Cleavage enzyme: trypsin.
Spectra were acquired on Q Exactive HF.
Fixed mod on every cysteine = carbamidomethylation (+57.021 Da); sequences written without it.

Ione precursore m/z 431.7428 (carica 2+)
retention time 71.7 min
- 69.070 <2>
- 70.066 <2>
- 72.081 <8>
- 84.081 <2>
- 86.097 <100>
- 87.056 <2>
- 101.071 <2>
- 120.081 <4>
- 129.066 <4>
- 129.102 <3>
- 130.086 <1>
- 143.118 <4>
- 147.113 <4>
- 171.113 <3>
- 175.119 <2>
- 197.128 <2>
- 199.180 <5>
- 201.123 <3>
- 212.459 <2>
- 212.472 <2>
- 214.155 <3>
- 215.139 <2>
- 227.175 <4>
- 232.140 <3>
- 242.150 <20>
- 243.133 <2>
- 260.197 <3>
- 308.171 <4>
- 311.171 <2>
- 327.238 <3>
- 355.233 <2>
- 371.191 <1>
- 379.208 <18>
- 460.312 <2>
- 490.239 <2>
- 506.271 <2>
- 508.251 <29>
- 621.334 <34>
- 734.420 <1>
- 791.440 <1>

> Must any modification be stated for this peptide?
None to report.

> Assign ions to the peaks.
- 175.12: y1
- 232.14: y2
- 379.21: y3
- 508.25: y4
- 621.33: y5
- 311.17: y5++
- 734.42: y6
- 791.44: y7
- 129.07: b2
- 242.15: b3
- 355.23: b4
- 490.24: y4-H2O
- 101.07: a2
- 214.16: a3
- 327.24: a4
- 143.12: GI-CO internal
- 171.11: GI internal
- 199.18: IL-CO internal
- 215.14: LE-CO internal
- 227.18: IL internal
- 243.13: LE internal
- 86.10: imm. L/I
- 120.08: imm. F

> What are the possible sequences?
AGILEFGR - 99%

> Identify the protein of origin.
YCII-related domain-containing protein (CNAG_06328, J9VYQ5), residues 41 to 48.

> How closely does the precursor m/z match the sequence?
Using the theoretical m/z of 431.7427, one obtains an error of +0.2 ppm.

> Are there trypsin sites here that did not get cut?
No missed cleavages.

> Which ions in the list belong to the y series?
y1, y2, y3, y4, y5, y6 and y7.